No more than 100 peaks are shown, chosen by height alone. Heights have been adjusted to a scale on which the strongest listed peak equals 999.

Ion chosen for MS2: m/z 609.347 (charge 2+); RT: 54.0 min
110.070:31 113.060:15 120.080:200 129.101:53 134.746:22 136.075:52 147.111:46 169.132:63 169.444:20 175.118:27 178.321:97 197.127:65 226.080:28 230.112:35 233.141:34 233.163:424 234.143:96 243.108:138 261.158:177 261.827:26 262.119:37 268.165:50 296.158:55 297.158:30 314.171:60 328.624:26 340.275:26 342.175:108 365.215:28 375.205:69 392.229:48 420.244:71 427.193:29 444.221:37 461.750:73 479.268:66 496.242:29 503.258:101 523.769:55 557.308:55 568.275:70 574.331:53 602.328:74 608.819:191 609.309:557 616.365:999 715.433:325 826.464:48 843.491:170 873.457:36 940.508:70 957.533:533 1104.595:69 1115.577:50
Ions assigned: 616.365 (y6); 957.533 (y9); 233.163 (a2); 715.433 (y7); 120.080 (imm(F)); 261.158 (b2); 843.491 (y8); 243.108 (internal NQ); 342.175 (internal NQV); 503.258 (b4); 234.143 (y2); 602.328 (b5); 420.244 (y4); 940.508 (y9-NH3); 1104.595 (y10); 375.205 (b3); 479.268 (y9²⁺); 197.127 (internal VP); 169.132 (internal VP-CO); 129.101 (y1-H2O); 574.331 (a5); 826.464 (y8-NH3); 147.111 (y1); 262.119 (internal FN)
Candidate peptides:
- LFNQVPVSVSK | 0.99
Modifications: none
Elemental formula: C56H92N14O16
Calculated mass: 1216.6816 Da
Species: Rhodotorula toruloides
Observed mass: 1216.679 Da

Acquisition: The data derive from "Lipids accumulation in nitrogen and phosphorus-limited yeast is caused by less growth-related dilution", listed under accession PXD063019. Species in the dataset: Yarrowia lipolytica and Rhodotorula toruloides. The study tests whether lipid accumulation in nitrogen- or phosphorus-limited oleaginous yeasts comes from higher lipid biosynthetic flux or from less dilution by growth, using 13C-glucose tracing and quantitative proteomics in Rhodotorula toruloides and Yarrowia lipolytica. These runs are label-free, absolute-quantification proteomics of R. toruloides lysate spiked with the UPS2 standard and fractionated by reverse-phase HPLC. The sample: strain: IFO0880; material: cells; method: label-free data-dependent acquisition, Orbitrap Fusion Lumos. The digesting enzyme was trypsin. Fragmentation: HCD.